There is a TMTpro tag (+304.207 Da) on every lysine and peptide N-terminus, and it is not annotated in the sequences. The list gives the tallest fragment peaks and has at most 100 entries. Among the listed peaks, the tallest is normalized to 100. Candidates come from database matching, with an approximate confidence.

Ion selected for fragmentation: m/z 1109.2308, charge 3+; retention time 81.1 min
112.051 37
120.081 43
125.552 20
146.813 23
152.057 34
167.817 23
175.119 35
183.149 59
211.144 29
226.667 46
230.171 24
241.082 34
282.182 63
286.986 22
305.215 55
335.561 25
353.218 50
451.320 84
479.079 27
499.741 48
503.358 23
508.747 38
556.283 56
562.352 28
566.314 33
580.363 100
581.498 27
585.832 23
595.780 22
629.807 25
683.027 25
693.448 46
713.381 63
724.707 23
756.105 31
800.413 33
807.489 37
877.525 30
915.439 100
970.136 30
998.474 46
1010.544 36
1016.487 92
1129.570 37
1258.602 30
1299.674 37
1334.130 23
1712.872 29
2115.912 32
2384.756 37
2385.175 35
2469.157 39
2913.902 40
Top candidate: SSSFSDTLEESSPIAAIFDTENLEK - 0.99
Mods: only the fixed ones
Elemental formula: C133[13C]14H231N29[15N]4O53
Share of listed intensity explained: 47%
Backbone bonds with an ion: 12 of 24
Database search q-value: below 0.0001
From protein: Desmoplakin (DSP, P15924)
Position in protein: 2606-2630
Species: Homo sapiens
Measured neutral mass: 3324.671 Da
Order taken from the database: S1-S3, E10-I17, F18-E21
Fragment ions:
* 451.320 = y1
* 580.363 = y2
* 693.448 = y3
* 807.489 = y4
* 1299.674 = y8
* 566.314 = b3
* 713.381 = b4
* 800.413 = b5
* 915.439 = b6
* 1016.487 = b7
* 1129.570 = b8
* 1258.602 = b9
* 562.352 = y2-H2O
* 998.474 = b7-H2O
* 282.182 = PIA internal
* 353.218 = PIAA internal
* 120.081 = Imm-F
* 305.215 = tag ion

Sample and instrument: Sample organism: Homo sapiens. Sample conditions: strain: LNCaP; material: nuclear lysate. Peptides were generated by digestion with trypsin. Spectra were acquired by HCD fragmentation; the instrument was Orbitrap Exploris 480.